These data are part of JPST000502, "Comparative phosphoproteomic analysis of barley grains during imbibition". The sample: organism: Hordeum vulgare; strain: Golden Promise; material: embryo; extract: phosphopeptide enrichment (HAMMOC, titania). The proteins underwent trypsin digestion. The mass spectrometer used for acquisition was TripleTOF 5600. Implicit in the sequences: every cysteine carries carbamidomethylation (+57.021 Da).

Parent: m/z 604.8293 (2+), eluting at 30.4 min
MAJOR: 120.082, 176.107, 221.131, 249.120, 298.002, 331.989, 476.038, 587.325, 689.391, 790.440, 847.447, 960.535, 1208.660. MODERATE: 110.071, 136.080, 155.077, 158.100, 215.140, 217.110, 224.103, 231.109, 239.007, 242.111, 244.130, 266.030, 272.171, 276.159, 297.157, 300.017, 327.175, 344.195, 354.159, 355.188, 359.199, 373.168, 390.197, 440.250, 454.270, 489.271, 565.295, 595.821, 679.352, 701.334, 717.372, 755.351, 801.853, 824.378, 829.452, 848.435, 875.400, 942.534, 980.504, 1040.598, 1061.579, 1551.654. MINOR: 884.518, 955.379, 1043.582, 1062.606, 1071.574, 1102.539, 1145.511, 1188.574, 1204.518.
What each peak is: 276.159 = y2; 390.197 = y3; 489.271 = y4; 689.391 = y6; 790.440 = y7; 847.447 = y8; 960.535 = y9; 1061.579 = y10; 249.120 = b2; 373.168 = y3-NH3; 829.452 = y8-H2O; 942.534 = y9-H2O; 1043.582 = y10-H2O; 231.109 = b2-H2O; 344.195 = b3-H2O; 221.131 = a2; 595.821 = precursor-H2O 2+; 215.140 = int(TI); 120.082 = imm. F
Peptide candidates:
* FTIGTSIVNEK (high, 85%)
* anything else (very low, 15%)
PTMs: none
Formula: C54H89N13O18
Theoretical neutral mass: 1207.6449 Da
Observed mass: 1207.644 Da
Residues the ladder does not order: S6-I7, E10-K11